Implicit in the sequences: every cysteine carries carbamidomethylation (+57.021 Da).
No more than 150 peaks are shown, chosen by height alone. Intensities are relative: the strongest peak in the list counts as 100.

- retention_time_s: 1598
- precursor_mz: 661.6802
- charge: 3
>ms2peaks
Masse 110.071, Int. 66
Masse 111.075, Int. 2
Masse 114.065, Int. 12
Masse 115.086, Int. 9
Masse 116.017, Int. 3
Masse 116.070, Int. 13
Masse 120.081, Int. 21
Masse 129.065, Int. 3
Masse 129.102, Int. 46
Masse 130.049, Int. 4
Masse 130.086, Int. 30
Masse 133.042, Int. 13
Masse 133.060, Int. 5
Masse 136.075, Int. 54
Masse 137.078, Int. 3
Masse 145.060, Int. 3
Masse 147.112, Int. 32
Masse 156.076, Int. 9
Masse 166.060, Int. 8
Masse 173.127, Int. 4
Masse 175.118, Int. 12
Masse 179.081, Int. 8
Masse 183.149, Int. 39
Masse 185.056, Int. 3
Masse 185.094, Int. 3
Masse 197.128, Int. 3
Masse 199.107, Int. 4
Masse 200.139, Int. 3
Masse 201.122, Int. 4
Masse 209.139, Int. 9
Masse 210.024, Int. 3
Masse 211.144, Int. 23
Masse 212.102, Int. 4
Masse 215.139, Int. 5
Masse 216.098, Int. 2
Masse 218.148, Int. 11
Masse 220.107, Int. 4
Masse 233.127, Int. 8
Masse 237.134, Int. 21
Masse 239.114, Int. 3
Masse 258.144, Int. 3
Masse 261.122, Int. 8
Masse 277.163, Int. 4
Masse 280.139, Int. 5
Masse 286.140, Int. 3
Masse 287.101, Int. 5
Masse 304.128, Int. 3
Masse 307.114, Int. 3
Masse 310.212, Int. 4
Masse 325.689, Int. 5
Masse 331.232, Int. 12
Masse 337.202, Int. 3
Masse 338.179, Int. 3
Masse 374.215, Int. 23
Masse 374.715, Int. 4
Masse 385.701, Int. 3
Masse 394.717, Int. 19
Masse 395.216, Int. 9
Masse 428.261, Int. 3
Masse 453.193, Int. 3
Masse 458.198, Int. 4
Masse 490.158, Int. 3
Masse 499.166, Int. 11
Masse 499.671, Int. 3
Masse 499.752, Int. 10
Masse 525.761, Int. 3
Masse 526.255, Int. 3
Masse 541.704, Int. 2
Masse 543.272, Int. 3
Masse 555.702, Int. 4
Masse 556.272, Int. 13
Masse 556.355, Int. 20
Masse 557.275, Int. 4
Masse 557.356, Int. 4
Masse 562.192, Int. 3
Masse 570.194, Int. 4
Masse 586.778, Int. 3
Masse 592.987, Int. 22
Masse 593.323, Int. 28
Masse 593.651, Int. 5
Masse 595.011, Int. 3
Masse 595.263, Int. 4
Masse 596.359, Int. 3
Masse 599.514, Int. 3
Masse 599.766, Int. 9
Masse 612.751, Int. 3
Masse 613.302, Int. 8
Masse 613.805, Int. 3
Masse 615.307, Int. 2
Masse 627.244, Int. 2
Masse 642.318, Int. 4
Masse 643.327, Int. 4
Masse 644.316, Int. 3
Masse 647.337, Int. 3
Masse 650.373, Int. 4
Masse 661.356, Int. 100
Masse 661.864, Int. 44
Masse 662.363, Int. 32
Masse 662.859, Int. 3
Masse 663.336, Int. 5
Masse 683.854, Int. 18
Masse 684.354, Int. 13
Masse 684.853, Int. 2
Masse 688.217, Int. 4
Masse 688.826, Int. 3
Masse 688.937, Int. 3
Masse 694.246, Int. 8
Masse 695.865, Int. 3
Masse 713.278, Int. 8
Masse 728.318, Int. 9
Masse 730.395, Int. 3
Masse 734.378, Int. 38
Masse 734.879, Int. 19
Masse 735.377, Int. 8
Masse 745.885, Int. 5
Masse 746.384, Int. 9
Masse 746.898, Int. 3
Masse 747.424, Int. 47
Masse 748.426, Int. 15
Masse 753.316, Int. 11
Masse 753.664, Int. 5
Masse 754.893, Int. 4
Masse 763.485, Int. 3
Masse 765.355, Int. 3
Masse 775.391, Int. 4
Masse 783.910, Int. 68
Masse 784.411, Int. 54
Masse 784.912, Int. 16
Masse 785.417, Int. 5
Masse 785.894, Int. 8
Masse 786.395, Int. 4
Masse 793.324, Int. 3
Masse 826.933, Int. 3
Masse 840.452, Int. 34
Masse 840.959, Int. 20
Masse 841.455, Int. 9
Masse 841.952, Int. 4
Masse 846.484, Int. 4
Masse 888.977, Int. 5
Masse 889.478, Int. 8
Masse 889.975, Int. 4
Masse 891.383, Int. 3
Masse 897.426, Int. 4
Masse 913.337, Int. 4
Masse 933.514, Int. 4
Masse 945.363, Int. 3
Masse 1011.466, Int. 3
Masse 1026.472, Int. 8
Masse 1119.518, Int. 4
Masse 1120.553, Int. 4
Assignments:
175.12 y1 +R
428.26 y4 +PGV
556.36 y5 +K
683.85 y13++
734.38 y14++ +T
783.91 y15++ +V
840.45 y16++ +I
888.98 y17++ +P
592.99 y17+++
304.13 b2 +(carb)-YP
775.39 y15-NH3++
179.08 a1
310.21 internal PIV
133.04 C(cam) immonium
136.08 Y immonium
137.08 Y immonium isotope
557.36 y5 isotope
593.32 y17+++ isotope
684.35 y13++ isotope
684.85 y13++ 2nd isotope
734.88 y14++ isotope
735.38 y14++ 2nd isotope
784.41 y15++ isotope
784.91 y15++ 2nd isotope
785.42 y15++ 3rd isotope
840.96 y16++ isotope
841.46 y16++ 2nd isotope
841.95 y16++ 3rd isotope
889.48 y17++ isotope
889.98 y17++ 2nd isotope
Call: (carb)-YPIVTPRPACGGDKPGVR
ID confidence: 90%
Formula: C86H139N27O25S; Calculated monoisotopic mass: 1982.0156 Da; Matched intensity: 32%; Backbone bonds with an ion: 8 of 17; Protein's organism: Homo sapiens; Stretches of unproven order: P6-D13, P15-V17

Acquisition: Sample source (organism): Homo sapiens. Experimental condition: material: urine; clinical group: healthy; extract: protein fraction (ultrafiltration retentate, digested); fraction: fraction 6; method: LC-MS/MS, Q Exactive. Peptide fragmentation: HCD.